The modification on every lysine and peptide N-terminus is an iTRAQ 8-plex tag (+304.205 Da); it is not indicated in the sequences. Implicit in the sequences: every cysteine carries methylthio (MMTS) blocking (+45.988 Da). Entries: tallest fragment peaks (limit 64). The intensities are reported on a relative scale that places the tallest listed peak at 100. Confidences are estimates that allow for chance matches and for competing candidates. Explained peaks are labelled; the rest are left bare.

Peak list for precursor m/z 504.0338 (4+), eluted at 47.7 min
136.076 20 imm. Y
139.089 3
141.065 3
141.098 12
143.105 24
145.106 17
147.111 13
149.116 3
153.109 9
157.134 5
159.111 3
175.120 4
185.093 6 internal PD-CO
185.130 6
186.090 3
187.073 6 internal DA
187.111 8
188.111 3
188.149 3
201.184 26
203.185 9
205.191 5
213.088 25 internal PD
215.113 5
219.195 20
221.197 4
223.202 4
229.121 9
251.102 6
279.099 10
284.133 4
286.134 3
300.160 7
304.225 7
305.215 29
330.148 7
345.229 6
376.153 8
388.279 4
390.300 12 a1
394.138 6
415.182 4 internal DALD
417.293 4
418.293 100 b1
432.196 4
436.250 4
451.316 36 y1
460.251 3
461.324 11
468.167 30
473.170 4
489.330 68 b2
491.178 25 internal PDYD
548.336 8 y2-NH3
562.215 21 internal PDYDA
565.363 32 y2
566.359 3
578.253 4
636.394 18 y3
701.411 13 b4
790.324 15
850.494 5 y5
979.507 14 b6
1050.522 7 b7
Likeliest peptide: LAPDYDALDVANK
Match confidence: firm, 99%
Elemental formula: C76[13C]14H145N21[15N]2O28; Bond coverage: 9 of 12; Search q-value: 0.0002; Organism: Homo sapiens; Neutral mass: 2012.106 Da; Residues the ladder does not order: P3-D4, Y5-D6, D9-V10

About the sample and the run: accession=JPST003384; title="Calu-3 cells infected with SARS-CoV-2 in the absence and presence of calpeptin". Sampled organism(s): Homo sapiens. The study examines how the proteome of the human lung adenocarcinoma cell line Calu-3 changes on SARS-CoV-2 infection. Infection was done with and without calpeptin, a cysteine protease inhibitor that acts on the viral protease Mpro and on host cathepsin L and calpain. Each sample was fractionated, apparently by cation exchange, and the fractions were analysed by LC-MS/MS. The enzyme used for digestion was trypsin. The experiment used TripleTOF 5600 as its mass spectrometer.